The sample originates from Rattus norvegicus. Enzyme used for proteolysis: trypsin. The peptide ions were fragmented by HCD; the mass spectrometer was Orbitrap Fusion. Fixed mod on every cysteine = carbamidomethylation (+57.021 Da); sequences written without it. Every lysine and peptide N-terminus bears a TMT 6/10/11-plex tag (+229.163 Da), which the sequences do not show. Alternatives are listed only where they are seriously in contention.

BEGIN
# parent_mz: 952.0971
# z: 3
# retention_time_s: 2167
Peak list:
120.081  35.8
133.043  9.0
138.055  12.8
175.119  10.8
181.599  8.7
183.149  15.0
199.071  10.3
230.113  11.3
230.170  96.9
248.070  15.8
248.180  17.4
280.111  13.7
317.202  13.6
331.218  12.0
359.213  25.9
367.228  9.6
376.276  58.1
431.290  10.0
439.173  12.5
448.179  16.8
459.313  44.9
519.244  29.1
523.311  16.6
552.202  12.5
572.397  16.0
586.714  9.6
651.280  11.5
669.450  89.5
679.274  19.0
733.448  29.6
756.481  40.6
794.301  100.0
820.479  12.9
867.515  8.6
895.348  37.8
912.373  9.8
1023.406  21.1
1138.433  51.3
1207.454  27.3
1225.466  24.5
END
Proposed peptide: ECCDTQDSVSCFSTQSPLM(ox)K - 0.99
Calculated monoisotopic mass: 2853.2695 Da | Precursor mass error: -0.0 ppm | Taxon: Rattus norvegicus | Neutral mass: 2853.269 Da
Fragment ions: 120.081 -> imm F, 133.043 -> imm C(cam), 230.113 -> int(TQ), 230.170 -> tag ion, 248.070 -> int(SC), 331.218 -> a1, 359.213 -> b1, 367.228 -> y4++, 376.276 -> y1, 459.313 -> y2-CH4SO, 519.244 -> b2, 523.311 -> y2, 572.397 -> y3-CH4SO, 651.280 -> a3, 669.450 -> y4-CH4SO, 679.274 -> b3, 733.448 -> y4, 756.481 -> y5-CH4SO, 794.301 -> b4, 820.479 -> y5, 895.348 -> b5, 1023.406 -> b6, 1138.433 -> b7, 1207.454 -> b8-H2O, 1225.466 -> b8